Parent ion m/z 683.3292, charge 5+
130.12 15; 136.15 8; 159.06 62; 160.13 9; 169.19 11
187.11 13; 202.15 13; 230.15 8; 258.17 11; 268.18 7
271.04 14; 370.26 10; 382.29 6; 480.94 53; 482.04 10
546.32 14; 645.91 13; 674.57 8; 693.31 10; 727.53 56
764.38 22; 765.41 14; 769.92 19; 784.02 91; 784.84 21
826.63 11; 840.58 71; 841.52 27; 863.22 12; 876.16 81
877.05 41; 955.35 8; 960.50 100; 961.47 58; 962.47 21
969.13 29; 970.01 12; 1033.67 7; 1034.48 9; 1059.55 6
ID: REEMTDDRAWYLIAWENSSVPVAFSHFR 99%
Modified residues: none | Mass error: +0.0 ppm | Cleavages seen: 12 of 27 | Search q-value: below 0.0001 | Protein match: N-alpha-acetyltransferase 40 (NAA40, Q86UY6) | Location: 98-125 | Taxon: Homo sapiens | Precursor neutral mass: 3411.610 Da
Peak annotations: y(3)^2+ +HFR 230.15, y(5) +FS 693.31, y(6) +A 764.38, y(7) +V 863.22, y(8) +P 960.50, y(8)^2+ 480.94, y(9) +V 1059.55, y(12)^2+ +NSS 674.57, b(10)^2+ 645.91, b(12)^2+ +YL 784.02, b(13)^2+ +I 840.58, b(14)^2+ +A 876.16, b(15)^2+ +W 969.13, b(2)-H2O 268.18, a(2) 258.17, y(4) or b(4) 546.32, b(11)^2+ or b(17)^3+ 727.53, immonium Y 136.15, immonium W 159.06, y(6) isotope 765.41, y(8) isotope 961.47

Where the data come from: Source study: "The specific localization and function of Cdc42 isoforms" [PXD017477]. The sample derives from Homo sapiens. Enzyme used for proteolysis: trypsin. Instrument: Orbitrap Fusion, HCD. Fragments were measured at unit resolution, so match them within 0.5 m/z.